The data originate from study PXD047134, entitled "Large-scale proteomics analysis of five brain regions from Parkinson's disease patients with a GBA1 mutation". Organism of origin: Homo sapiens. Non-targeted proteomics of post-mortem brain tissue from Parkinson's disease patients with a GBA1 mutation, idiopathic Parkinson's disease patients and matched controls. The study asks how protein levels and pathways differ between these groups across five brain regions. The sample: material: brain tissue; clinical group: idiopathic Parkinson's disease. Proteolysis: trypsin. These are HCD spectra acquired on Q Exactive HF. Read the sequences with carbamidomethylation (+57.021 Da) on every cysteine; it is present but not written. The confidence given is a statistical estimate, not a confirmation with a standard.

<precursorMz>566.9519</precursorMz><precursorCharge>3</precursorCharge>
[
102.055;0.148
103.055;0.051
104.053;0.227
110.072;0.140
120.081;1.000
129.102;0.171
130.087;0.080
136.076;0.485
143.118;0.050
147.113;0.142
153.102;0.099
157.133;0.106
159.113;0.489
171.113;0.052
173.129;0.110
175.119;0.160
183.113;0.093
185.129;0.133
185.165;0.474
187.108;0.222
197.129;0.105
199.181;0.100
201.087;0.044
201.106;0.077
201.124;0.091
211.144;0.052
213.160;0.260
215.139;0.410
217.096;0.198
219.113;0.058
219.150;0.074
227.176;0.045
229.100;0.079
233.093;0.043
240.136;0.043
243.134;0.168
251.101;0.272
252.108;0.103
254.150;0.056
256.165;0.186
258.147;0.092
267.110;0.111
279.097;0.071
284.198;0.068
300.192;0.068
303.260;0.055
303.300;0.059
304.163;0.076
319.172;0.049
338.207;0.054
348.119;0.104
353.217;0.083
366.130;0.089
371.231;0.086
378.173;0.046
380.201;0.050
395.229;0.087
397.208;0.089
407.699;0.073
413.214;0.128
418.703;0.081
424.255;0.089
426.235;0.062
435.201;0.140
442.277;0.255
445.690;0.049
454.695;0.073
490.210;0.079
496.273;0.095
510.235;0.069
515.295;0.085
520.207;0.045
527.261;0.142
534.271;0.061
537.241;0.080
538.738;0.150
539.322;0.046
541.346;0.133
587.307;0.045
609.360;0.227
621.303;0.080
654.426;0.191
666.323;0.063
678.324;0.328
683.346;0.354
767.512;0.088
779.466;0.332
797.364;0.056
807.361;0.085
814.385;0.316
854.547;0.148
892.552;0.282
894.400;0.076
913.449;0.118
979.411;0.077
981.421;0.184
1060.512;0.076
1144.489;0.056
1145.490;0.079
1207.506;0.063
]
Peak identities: y(1) = 175.12, y(2) = 304.16, y(3) = 435.20, y(4) = 534.27, y(5) = 621.30, y(6) = 678.32, y(7) = 807.36, y(8) = 894.40, y(9) = 981.42, y(10) = 1144.49, b(2) = 187.11, b(3) = 300.19, b(4) = 371.23, b(4)-H2O = 353.22, b(5)-H2O = 424.26, a(2) = 159.11, internal LAA = 256.17, internal VLA = 284.20, imm E = 102.06, imm M = 104.05, imm Y = 136.08, y(10) M+1 = 1145.49
Shortlist:
- SVLAALYSSEGSVMER (99%)
Explained intensity: 26%
Bonds covered: 13 of 15
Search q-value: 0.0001
Protein's organism: Homo sapiens
Order not fixed by the main ion series: S1-V2, A5-L6
Likely also present: DYSLLVPGLR [z=2] - b(2) = 279.10, b(3) = 366.13, y(4) = 442.28, y(5) = 541.35, y(6) = 654.43, y(7) = 767.51, y(8) = 854.55